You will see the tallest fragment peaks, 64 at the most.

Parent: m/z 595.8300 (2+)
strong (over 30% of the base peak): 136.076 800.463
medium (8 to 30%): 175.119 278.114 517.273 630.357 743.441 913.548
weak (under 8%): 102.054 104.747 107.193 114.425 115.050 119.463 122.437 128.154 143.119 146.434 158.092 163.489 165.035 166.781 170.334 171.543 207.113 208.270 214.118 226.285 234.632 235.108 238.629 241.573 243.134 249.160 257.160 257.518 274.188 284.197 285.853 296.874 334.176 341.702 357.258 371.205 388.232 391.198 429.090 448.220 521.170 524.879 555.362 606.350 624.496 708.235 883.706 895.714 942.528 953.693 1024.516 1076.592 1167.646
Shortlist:
* [Carbamyl]-AYLGLLENVR [99%]
Molecular formula: C53H87N15O16 | Precursor error: -0.1 ppm | Share of listed intensity explained: 79% | Bonds covered: 9 of 9 | Protein's organism: Homo sapiens | Measured neutral mass: 1189.645 Da | Residues whose order the peaks leave open: none
Fragment assignments:
ion	m/z
imm E	102.054
b1	115.050
imm Y	136.076
y1-NH3	158.092
y1	175.119
internal NV	214.118
internal LE	243.134
y2-NH3	257.160
y2	274.188
b2	278.114
internal LGL	284.197
internal YLG	334.176
y3-NH3	371.205
y3	388.232
b3	391.198
b4	448.220
y4	517.273
y5	630.357
y6	743.441
y7	800.463
y8	913.548

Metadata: Taxonomy: Homo sapiens. The data were collected using HCD fragmentation.